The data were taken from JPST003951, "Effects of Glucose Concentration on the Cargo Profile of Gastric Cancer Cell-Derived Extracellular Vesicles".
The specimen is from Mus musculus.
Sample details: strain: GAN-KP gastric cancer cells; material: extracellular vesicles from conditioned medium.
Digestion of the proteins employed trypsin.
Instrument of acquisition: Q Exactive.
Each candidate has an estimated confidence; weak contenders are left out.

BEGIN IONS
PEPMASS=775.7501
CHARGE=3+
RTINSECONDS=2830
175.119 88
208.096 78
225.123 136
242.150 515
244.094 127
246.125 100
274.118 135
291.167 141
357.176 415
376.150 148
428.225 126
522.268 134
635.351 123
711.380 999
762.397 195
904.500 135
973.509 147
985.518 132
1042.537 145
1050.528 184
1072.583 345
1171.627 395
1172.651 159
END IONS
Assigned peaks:
  711.38 y7
  242.15 b2
  357.18 b3
  1072.58 y10
  376.15 internal-DYP
  973.51 y9
  1042.54 y19^2
  291.17 y3
  225.12 b2-NH3
  522.27 internal-PSLSH
  244.09 internal-QD
  428.23 y4
  635.35 internal-PSLSHI
Plausible peptides:
  LQDYPSLSHIVVYVPSVHGSK (90%)
Theoretical neutral mass: 2324.2165 Da
Error: +5.2 ppm
Cleavages seen: 7 of 20
From protein: GPI inositol-deacylase (Pgap1, Q3UUQ7)
Location: 430-450
Organism: Mus musculus
Neutral mass: 2324.228 Da
Residues whose order the peaks leave open: L1-Q2, Y4-V11, Y13-V14, P15-V17, G19-K21